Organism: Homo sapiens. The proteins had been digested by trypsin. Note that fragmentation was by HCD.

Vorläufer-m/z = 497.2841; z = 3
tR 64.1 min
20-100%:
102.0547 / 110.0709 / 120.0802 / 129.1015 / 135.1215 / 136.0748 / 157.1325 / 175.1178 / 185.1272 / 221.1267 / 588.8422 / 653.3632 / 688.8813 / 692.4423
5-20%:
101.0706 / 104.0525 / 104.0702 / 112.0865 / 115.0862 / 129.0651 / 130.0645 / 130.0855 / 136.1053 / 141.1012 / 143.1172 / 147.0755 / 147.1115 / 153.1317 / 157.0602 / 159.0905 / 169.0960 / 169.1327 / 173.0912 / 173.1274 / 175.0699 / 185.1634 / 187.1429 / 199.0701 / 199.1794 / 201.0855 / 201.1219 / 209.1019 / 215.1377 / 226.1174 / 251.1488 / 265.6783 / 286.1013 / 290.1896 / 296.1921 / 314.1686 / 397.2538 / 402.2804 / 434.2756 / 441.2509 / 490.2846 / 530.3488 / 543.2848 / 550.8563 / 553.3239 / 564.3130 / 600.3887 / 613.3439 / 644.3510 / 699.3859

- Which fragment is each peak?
  102.0547 immonium E, 112.0865 immonium R-NH3, 136.0748 immonium Y, 157.1325 a2, 175.1178 y1, 185.1272 b2, 265.6783 y4^2+, 314.1686 b3, 530.3488 y4, 553.3239 y9^2+, 588.8422 y10^2+, 653.3632 y11^2+, 688.8813 y12^2+, 699.3859 y6-NH3

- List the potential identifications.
  LAEALYIADRKAR (prob. 99%)

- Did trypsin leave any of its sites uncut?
  Yes; the enzyme missed 2, after R10 and K11.

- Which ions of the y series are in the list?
  y1, y4, y9, y10, y11 and y12.

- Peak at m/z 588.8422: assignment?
  The ion at m/z 588.8422 is y10^2+, corresponding to the last 10 residues (ALYIADRKAR), charge 2+.

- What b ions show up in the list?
  b2 and b3.